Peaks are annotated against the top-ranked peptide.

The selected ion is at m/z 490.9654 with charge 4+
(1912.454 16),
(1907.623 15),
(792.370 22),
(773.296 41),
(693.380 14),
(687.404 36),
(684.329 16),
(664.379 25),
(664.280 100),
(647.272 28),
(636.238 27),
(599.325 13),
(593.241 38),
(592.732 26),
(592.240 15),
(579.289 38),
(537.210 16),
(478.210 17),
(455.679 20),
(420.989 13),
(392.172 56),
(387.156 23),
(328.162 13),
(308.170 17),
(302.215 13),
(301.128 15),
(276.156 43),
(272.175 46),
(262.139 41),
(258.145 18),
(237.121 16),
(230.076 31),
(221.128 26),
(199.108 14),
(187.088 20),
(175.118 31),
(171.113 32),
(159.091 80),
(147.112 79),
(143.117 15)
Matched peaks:
  175.118 y1 +R
  392.172 y3 +GC(cam)
  636.238 y5 +ED
  773.296 y6 +H
  387.156 y6 2+
  455.679 y7 2+ +H
  537.210 y8 2+ +Y
  199.108 b2 +PT
  647.272 b5 +FWD
  592.240 y9-H2O 2+
  592.732 y9-NH3 2+
  328.162 b3-H2O
  171.113 a2
  159.091 imm(W)
ID: PTFWDLQYHHEDGC(cam)R
How sure: firm
Not ruled out: -
Molecular formula: C87H117N25O26S
Calculated monoisotopic mass: 1959.8322 Da
Error: +0.1 ppm
Explained intensity: 36%
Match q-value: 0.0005
Measured neutral mass: 1959.832 Da

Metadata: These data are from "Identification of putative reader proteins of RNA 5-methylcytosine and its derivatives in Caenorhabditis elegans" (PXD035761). The sample was sourced from Caenorhabditis elegans. Experimental condition: material: whole worm lysate, RNA bait pulldown; time: gravid adult; medium: NGM plates with E. coli HB101. The protease used was trypsin. Analysis was carried out on Q Exactive. Charge deconvolution was applied to those fragments whose charge was readable.